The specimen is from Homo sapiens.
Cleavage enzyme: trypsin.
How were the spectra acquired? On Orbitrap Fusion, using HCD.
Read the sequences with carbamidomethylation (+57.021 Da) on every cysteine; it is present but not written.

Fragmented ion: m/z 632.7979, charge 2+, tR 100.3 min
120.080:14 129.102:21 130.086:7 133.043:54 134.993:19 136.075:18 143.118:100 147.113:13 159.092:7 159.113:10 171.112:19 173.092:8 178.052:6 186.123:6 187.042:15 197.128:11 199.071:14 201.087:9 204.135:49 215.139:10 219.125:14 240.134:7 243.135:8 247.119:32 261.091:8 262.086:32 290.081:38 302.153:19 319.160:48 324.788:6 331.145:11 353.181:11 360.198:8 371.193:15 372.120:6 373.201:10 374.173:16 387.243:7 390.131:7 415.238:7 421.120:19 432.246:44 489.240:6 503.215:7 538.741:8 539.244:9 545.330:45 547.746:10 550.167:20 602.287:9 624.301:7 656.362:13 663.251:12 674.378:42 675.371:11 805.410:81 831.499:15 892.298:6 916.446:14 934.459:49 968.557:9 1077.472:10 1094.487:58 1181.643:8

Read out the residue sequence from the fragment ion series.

Charge 2+ and m/z 632.7979 put the neutral mass of the precursor at 1263.581 Da.

Stepping through the y ions from the C-terminus, beginning from water plus a proton (19.018):
y1 147.113: +128.095 = K
y2 204.135: +57.022 = G
y3 319.160: +115.025 = D
y4 432.246: +113.086 = L/I
y5 545.330: +113.084 = L/I
y6 674.378: +129.048 = E
y7 805.410: +131.032 = M
y8 934.459: +129.049 = E
y9 1094.487: +160.028 = C(+57.02)
Going from the last y ion to the whole peptide (MH+): 170.10 = a gap consistent with A + V, or G + L/I

b series, reading in from the N-terminus, initial value a proton (1.007):
b2 171.112: +170.105 = a gap consistent with A + V, or G + L/I
b3 331.145: +160.033 = C(+57.02)

From these steps alone: [170.105 Da]CEMELLDGK. I and L are not distinguished.

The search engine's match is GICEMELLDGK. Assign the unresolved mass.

GI weighs 170.106, for the gap of 170.105.
The whole peptide comes to 1263.584 Da, against 1263.581 measured.

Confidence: 0.99
Peak labels: 129.10 y1-H2O, 130.09 y1-NH3, 133.04 C(cam) immonium, 143.12 a2, 147.11 y1, 171.11 b2, 186.12 y2-H2O, 204.14 y2, 215.14 internal-EL-CO, 243.14 internal-EL, 261.09 internal-EM, 262.09 internal-CE-CO, 290.08 internal-CE, 319.16 y3, 331.15 b3, 372.12 internal-EME-H2O, 374.17 internal-MEL, 390.13 internal-EME, 421.12 internal-CEM, 432.25 y4, 503.22 internal-EMEL, 538.74 y9-H2O^2, 539.24 y9-NH3^2, 545.33 y5, 547.75 y9^2, 550.17 internal-CEME, 656.36 y6-H2O, 674.38 y6, 805.41 y7, 916.45 y8-H2O, 934.46 y8, 1077.47 y9-NH3, 1094.49 y9